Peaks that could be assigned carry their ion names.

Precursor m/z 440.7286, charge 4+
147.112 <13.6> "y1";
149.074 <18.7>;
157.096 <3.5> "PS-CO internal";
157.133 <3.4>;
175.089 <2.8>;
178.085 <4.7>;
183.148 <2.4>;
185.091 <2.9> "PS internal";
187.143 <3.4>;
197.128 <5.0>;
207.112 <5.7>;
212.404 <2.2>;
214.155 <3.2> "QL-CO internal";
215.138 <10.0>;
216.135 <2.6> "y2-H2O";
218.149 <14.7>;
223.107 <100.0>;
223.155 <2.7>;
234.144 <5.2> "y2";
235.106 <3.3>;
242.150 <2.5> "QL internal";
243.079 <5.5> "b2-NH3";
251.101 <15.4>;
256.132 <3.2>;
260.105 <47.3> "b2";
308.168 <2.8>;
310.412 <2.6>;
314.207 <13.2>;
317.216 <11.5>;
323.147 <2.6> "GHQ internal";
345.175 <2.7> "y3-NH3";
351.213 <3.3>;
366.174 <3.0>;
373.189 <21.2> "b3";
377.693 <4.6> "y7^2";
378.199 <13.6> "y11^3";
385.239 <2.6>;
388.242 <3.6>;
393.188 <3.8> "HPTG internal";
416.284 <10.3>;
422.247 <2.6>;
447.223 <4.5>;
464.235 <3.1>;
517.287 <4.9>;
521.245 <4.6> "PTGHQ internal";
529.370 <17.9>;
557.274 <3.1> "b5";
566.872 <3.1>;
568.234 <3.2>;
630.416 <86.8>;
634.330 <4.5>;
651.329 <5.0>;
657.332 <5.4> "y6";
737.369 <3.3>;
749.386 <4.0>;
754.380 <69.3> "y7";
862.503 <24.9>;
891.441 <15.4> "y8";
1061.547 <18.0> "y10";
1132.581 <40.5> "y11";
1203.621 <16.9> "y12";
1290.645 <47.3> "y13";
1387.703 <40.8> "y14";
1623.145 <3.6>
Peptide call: MQLPSAAGLHPTGHQSK
Confidence: secure
Molecular formula: C75H122N24O23S | Monoisotopic mass: 1758.8835 Da | Error: +1.0 ppm | Backbone bonds with an ion: 11 of 16 | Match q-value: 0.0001 | Order not shown by the fragments: M1-Q2, G8-L9, T12-Q15

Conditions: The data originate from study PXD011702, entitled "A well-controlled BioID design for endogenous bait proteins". Sampled organism(s): Homo sapiens. The study develops a BioID proximity-labelling design for endogenous p53 in which a T2A-BirA* module is knocked into the TP53 locus and a base editor converts T2A cleavage into a p53-BirA* fusion, giving isogenic control and bait populations. Endogenous-design samples are compared with forced overexpression of p53-BirA* and parental controls by label-free quantification after doxorubicin treatment, in biological triplicate. Experimental condition: strain: HCT116; material: cells; treatment: doxorubicin and biotin; dose: doxorubicin 1 µM; biotin 50 µM; time: 24 h; medium: McCoy's 5A with dialyzed FBS; extract: streptavidin enrichment of biotinylated proteins. Digestion enzyme: trypsin. Spectra were acquired on Q Exactive. Charge deconvolution was applied to those fragments whose charge was readable.